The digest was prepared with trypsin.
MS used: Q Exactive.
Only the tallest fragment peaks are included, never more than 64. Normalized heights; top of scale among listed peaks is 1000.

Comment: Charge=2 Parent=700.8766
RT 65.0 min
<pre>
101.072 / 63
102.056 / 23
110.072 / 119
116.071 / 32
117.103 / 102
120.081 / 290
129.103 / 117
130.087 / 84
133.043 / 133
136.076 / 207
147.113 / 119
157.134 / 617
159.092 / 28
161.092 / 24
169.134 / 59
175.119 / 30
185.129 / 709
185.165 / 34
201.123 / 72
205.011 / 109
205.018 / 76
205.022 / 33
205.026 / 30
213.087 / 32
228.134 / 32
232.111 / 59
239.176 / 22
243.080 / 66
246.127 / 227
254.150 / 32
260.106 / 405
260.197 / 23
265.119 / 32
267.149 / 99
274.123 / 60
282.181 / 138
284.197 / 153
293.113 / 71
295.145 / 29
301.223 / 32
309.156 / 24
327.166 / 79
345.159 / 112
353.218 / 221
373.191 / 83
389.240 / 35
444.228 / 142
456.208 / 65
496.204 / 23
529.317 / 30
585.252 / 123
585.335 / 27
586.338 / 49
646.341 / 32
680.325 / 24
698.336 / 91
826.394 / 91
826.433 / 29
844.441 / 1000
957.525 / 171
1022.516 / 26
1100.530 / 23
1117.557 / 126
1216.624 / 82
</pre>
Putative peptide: AIVC[Carbamidomethyl]IPTQEELK
How sure: confident
Chemical formula: C61H105N15O20S; Calculated monoisotopic mass: 1399.7381 Da; Matched intensity: 67%; Neutral mass: 1399.739 Da; Order taken from the database: A1-I2, P6-T7, Q8-E9
Interpreted peaks: 101.072 (Q immonium); 102.056 (E immonium); 129.103 (y1-H2O); 130.087 (y1-NH3); 133.043 (C(cam) immonium); 147.113 (y1); 157.134 (a2); 185.129 (b2); 232.111 (VC[Carbamidomethyl]-CO internal); 246.127 (C[Carbamidomethyl]I-CO internal); 260.106 (VC[Carbamidomethyl] internal); 260.197 (y2); 274.123 (C[Carbamidomethyl]I internal); 284.197 (b3); 309.156 (PTQ-H2O internal); 327.166 (PTQ internal); 373.191 (IVC[Carbamidomethyl] internal); 389.240 (y3); 444.228 (b4); 456.208 (PTQE internal); 585.252 (PTQEE internal); 646.341 (y5); 698.336 (PTQEEL internal); 826.433 (y7-H2O); 844.441 (y7); 957.525 (y8); 1100.530 (y9-NH3); 1117.557 (y9); 1216.624 (y10)